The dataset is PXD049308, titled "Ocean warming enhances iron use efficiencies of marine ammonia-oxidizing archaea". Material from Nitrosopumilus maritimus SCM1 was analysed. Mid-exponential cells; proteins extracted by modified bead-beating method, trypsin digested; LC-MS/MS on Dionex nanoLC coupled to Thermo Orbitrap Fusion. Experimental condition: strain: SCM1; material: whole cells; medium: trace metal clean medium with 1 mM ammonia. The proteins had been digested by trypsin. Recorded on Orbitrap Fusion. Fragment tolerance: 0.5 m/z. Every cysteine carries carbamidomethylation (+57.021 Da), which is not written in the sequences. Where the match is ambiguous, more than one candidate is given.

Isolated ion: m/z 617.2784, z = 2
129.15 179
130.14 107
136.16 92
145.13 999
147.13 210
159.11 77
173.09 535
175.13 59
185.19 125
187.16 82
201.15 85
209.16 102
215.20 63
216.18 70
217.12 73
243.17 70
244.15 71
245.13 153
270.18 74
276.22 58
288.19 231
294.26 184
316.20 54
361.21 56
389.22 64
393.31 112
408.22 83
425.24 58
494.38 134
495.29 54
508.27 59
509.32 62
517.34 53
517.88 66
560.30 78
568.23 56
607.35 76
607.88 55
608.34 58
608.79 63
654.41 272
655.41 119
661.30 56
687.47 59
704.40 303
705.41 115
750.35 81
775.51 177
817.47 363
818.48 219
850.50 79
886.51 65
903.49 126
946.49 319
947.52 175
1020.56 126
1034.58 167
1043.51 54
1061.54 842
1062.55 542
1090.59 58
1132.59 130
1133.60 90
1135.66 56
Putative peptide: TADEYCTVFK [firm, 99%]
Modifications: only the fixed ones; Molecular formula: C54H80N12O19S; Mass error: +3.2 ppm; Explained intensity: 63%; Bond coverage: 9 of 9; Species: Nitrosopumilus maritimus; Order not shown by the fragments: none
What each peak is: 145.13: a2, 1061.54: y8, 1062.55: y8 isotope, 173.09: b2, 817.47: y6, 946.49: y7, 654.41: y5, 288.19: b3, 818.48: y6 isotope, 147.13: y1, 294.26: y2, 129.15: y1-18, 947.52: y7 isotope, 494.38: y4, 1132.59: y9, 655.41: y5 isotope, 393.31: y3, 136.16: Y immonium, 1133.60: y9 isotope, 270.18: b3-18, 389.22: a4, 276.22: y2-18, 1043.51: y8-18, 495.29: y4 isotope